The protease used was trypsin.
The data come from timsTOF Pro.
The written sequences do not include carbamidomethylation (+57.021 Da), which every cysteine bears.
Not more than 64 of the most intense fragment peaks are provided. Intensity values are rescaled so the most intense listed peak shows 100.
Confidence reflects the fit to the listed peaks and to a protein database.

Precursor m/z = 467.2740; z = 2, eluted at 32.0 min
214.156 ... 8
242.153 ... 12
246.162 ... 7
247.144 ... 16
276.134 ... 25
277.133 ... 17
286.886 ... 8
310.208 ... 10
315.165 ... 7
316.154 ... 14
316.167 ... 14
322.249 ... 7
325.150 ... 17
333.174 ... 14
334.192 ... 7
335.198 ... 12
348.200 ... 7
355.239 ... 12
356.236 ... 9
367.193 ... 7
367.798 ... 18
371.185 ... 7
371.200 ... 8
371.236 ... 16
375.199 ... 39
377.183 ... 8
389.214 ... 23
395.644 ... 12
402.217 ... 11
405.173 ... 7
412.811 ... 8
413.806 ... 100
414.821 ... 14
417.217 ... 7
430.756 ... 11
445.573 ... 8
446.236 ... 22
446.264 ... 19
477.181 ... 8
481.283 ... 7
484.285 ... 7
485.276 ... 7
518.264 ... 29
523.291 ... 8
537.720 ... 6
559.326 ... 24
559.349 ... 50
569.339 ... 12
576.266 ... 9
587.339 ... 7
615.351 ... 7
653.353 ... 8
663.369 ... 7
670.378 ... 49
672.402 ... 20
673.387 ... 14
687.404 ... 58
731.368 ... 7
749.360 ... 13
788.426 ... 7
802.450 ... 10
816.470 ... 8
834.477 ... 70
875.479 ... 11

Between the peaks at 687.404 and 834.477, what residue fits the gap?
The spacing comes out at 147.073. That corresponds to phenylalanine (F), residue mass 147.068.

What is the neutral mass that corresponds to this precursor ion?
932.533 Da, the result of (m/z minus 1.00728) times 2.

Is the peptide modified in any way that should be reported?
No, nothing to report.

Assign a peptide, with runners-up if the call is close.
VFQIIEKG 99%

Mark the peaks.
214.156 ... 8 ?
242.153 ... 12 ?
246.162 ... 7 ?
247.144 ... 16 b2
276.134 ... 25 ?
277.133 ... 17 ?
286.886 ... 8 ?
310.208 ... 10 ?
315.165 ... 7 y3-H2O
316.154 ... 14 y3-NH3
316.167 ... 14 ?
322.249 ... 7 ?
325.150 ... 17 ?
333.174 ... 14 y3
334.192 ... 7 ?
335.198 ... 12 y6-H2O²⁺
348.200 ... 7 ?
355.239 ... 12 ?
356.236 ... 9 ?
367.193 ... 7 ?
367.798 ... 18 ?
371.185 ... 7 ?
371.200 ... 8 ?
371.236 ... 16 ?
375.199 ... 39 b3
377.183 ... 8 ?
389.214 ... 23 ?
395.644 ... 12 ?
402.217 ... 11 ?
405.173 ... 7 ?
412.811 ... 8 ?
413.806 ... 100 ?
414.821 ... 14 ?
417.217 ... 7 ?
430.756 ... 11 ?
445.573 ... 8 ?
446.236 ... 22 ?
446.264 ... 19 y4
477.181 ... 8 ?
481.283 ... 7 ?
484.285 ... 7 ?
485.276 ... 7 ?
518.264 ... 29 ?
523.291 ... 8 ?
537.720 ... 6 ?
559.326 ... 24 ?
559.349 ... 50 y5
569.339 ... 12 ?
576.266 ... 9 ?
587.339 ... 7 ?
615.351 ... 7 ?
653.353 ... 8 ?
663.369 ... 7 ?
670.378 ... 49 y6-NH3
672.402 ... 20 ?
673.387 ... 14 ?
687.404 ... 58 y6
731.368 ... 7 ?
749.360 ... 13 ?
788.426 ... 7 ?
802.450 ... 10 ?
816.470 ... 8 y7-H2O
834.477 ... 70 y7
875.479 ... 11 ?

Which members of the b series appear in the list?
b2 and b3.